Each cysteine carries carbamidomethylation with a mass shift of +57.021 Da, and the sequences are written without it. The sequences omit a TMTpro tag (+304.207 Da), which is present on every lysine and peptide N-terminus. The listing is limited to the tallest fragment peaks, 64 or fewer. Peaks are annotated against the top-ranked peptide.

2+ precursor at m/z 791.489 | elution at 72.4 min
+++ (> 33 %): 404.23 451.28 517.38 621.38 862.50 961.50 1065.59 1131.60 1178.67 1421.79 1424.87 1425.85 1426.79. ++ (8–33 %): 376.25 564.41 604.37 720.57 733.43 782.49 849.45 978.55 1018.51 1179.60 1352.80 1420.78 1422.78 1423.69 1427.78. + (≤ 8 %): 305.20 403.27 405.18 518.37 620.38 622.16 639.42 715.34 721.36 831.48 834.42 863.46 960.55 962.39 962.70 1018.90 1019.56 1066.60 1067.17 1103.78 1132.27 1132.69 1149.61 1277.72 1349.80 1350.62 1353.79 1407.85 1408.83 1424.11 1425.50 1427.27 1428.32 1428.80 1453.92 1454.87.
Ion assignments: 451.28 = y1; 564.41 = y2; 621.38 = y3; 720.57 = y4; 849.45 = y5; 978.55 = y6; 1065.59 = y7; 1178.67 = y8; 404.23 = b1; 517.38 = b2; 604.37 = b3; 733.43 = b4; 862.50 = b5; 961.50 = b6; 1018.51 = b7; 1131.60 = b8; 831.48 = y5-18; 960.55 = y6-18; 715.34 = b4-18; 376.25 = a1; 834.42 = a5; 782.49 = prec-18(2+); 405.18 = b1 13C; 518.37 = b2 13C; 863.46 = b5 13C; 962.39 = b6 13C; 1066.60 = y7 13C; 1179.60 = y8 13C
Top candidate: VISEEVGLK
Match probability: 99%
Runners-up: none
Modifications: only the fixed ones
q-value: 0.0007
Neutral mass: 1580.963 Da
Residues whose order the peaks leave open: none

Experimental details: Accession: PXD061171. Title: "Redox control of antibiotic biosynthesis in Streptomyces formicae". This one is from Streptomyces formicae. Experimental condition: material: whole-cell biomass; medium: SFM agar; time: 5 days growth. Protease for the digest: trypsin. Spectra from Orbitrap Eclipse, fragmentation method CID. Fragments were measured at unit resolution, so match them within 0.5 m/z.